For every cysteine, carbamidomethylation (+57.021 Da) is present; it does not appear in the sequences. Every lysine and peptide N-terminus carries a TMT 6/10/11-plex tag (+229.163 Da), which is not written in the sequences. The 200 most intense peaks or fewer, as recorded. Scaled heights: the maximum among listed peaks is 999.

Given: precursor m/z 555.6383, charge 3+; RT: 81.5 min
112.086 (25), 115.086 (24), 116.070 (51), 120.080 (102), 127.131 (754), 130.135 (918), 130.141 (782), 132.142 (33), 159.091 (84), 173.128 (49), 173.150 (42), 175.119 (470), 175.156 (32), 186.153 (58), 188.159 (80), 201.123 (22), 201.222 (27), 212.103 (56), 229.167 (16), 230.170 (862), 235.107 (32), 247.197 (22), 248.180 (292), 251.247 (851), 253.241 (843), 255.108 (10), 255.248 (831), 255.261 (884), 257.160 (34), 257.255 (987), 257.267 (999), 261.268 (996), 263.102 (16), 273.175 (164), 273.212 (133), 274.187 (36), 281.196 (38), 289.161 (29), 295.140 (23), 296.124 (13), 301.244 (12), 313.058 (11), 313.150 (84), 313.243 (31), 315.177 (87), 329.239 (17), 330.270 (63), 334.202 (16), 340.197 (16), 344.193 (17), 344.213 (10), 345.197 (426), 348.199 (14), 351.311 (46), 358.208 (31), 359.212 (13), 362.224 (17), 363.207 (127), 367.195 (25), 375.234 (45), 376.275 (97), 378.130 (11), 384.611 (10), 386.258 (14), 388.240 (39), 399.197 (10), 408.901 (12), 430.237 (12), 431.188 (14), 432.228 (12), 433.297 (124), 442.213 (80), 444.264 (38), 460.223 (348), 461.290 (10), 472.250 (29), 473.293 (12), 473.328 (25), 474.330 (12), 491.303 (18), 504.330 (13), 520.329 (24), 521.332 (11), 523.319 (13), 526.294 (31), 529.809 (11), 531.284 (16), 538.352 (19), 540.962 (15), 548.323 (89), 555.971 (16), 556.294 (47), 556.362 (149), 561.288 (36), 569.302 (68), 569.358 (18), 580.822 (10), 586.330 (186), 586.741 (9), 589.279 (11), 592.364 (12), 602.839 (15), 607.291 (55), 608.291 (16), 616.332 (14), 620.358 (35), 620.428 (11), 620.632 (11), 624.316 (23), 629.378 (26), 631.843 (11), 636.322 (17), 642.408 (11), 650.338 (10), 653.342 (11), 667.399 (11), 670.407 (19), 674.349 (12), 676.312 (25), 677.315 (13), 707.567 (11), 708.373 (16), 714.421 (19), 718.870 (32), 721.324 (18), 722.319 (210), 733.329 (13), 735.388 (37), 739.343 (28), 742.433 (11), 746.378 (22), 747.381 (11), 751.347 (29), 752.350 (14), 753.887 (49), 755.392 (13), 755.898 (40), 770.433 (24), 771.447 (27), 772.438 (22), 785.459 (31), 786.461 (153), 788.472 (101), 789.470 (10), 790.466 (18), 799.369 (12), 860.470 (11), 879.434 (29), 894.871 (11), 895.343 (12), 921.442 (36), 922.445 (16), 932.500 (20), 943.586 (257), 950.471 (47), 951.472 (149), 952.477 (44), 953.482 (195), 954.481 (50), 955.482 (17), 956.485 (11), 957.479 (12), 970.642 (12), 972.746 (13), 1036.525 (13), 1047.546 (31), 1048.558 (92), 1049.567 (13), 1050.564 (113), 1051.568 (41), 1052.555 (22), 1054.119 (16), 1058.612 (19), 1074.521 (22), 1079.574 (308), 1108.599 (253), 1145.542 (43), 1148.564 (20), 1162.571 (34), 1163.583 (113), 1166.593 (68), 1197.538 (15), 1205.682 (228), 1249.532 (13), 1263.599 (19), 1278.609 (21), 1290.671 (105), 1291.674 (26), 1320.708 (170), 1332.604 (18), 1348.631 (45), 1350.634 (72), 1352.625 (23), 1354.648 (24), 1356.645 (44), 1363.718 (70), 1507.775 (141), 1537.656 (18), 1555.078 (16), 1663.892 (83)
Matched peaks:
m/z 175.119: y1 +R
m/z 274.187: y2 +V
m/z 375.234: y3 +T
m/z 586.330: y5 +PN
m/z 943.586: y6 +K
m/z 1058.612: y7 +D
m/z 529.809: y7²⁺
m/z 1205.682: y8 +F
m/z 1320.708: y9 +N(deam)
m/z 345.197: b1 +N(deam)
m/z 460.223: b2 +N(deam)
m/z 607.291: b3 +F
m/z 722.319: b4 +D
m/z 1079.574: b5 +K
m/z 1290.671: b7 +PN
m/z 257.160: y2-NH3
m/z 358.208: y3-NH3
m/z 472.250: y4-NH3
m/z 569.302: y5-NH3
m/z 442.213: b2-H2O
m/z 589.279: b3-H2O
m/z 531.284: b5-H2O²⁺
m/z 432.228: a2
m/z 295.140: int PNT-H2O
m/z 313.150: int PNT
m/z 378.130: int N(deam)FD
m/z 569.358: int KPN
m/z 620.358: int FDK
m/z 670.407: int KPNT
m/z 735.388: int N(deam)FDK
m/z 112.086: imm. R-NH3
m/z 120.080: imm. F
m/z 230.170: cleaved tag
m/z 127.131: tag reporter
m/z 130.135: tag reporter
m/z 130.141: tag reporter
m/z 359.212: y3-NH3 13C
m/z 608.291: b3 13C
m/z 1291.674: b7 13C
Peptide: N(deam)N(deam)FDKPNTVR
Certainty: 99%
Elemental formula: C67[13C]8H119N17[15N]2O23; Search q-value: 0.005

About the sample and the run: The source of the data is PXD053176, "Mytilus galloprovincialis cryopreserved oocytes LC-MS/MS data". Species of origin: Mytilus galloprovincialis. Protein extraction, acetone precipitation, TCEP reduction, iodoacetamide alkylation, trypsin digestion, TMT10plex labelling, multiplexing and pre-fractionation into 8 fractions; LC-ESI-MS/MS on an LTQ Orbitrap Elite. Recorded for this sample: material: oocytes; multiplexed conditions: seawater control, DMSO 1.5 M, ethylene glycol 1.5 M, each cryoprotectant with flash freezing or monitored slow freezing; fraction: 3. Protease used: trypsin. MS instrument: LTQ Orbitrap Elite.